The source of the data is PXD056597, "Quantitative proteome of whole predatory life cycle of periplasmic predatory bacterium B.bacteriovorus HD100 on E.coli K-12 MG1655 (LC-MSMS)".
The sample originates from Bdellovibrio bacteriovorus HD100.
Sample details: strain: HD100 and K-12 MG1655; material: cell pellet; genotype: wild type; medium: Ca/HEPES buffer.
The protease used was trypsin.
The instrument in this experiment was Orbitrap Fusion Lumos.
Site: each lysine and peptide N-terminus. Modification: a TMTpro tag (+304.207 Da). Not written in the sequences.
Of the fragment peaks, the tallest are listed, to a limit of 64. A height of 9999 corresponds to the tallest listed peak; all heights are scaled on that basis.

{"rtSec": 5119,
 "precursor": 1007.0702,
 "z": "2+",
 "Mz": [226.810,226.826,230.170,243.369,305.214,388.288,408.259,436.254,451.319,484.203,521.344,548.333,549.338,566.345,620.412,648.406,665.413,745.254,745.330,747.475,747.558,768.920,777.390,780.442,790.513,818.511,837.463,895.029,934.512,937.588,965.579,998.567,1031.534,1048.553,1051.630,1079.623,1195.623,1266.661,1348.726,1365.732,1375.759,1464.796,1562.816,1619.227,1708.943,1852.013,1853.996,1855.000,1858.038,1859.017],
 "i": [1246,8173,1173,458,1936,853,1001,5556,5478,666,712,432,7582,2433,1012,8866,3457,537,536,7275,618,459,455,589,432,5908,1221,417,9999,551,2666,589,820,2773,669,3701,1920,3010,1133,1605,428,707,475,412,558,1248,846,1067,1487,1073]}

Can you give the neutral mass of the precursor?
The m/z less the proton mass (1.00728), all multiplied by 2, is 2012.126 Da.

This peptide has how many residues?
Number of residues: 13.

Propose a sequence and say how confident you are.
MLVVAFNPGDVDK
Posterior probability: 99%

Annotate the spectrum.
305.214 = tag ion; 408.259 = a1; 436.254 = b1; 451.319 = y1; 484.203 = int PGDVD; 521.344 = a2; 548.333 = y2-H2O; 549.338 = b2; 566.345 = y2; 620.412 = a3; 648.406 = b3; 665.413 = y3; 747.475 = b4; 780.442 = y4; 790.513 = a5; 818.511 = b5; 837.463 = y5; 934.512 = y6; 937.588 = a6; 965.579 = b6; 1031.534 = y7-NH3; 1048.553 = y7; 1051.630 = a7; 1079.623 = b7; 1195.623 = y8; 1266.661 = y9; 1348.726 = b10; 1365.732 = y10; 1464.796 = y11; 1562.816 = b12

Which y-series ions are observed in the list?
y1, y2, y3, y4, y5, y6, y7, y8, y9, y10 and y11.

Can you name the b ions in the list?
b1, b2, b3, b4, b5, b6, b7, b10 and b12.

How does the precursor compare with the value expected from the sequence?
The computed m/z is 1007.0704; the error is therefore -0.2 ppm.

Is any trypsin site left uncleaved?
None.